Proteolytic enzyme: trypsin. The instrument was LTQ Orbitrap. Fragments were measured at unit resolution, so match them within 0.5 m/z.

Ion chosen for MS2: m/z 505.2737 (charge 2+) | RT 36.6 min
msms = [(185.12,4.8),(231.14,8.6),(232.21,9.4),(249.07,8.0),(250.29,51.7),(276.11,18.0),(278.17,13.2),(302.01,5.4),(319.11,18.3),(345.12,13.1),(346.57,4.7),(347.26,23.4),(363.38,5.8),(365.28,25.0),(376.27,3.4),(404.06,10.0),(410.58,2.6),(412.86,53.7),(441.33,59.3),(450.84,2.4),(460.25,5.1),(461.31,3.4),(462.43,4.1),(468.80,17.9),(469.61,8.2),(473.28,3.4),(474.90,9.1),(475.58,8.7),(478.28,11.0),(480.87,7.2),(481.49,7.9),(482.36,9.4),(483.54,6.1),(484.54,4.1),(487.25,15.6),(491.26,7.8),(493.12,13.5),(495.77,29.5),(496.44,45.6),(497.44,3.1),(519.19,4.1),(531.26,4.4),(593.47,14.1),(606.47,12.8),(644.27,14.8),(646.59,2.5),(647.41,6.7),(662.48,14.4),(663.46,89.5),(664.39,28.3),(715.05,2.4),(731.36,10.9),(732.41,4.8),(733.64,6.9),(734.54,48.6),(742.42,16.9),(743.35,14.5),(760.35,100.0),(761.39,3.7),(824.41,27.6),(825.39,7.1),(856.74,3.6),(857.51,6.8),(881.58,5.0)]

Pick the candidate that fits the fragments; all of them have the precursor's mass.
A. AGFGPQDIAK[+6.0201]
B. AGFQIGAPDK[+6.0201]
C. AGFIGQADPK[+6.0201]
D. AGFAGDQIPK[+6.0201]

D (AGFAGDQIPK[+6.0201]). Per candidate, the matched b and y ions number 6 for A, 11 for B, 9 for C and 16 for D.

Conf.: 0.99
What each peak is: {"y(2)-18": 232.21, "y(2)": 250.29, "b(3)": 276.11, "b(4)": 347.26, "y(3)": 363.38, "a(5)": 376.27, "y(8)^2": 441.33, "p-18^2": 496.44, "b(6)": 519.19, "y(5)": 606.47, "b(7)": 647.41, "y(6)": 663.46, "y(6) M+1": 664.39, "y(7)": 734.54, "b(8)-18": 742.42, "b(8)": 760.35, "b(8) M+1": 761.39, "b(9)": 857.51, "y(8)": 881.58}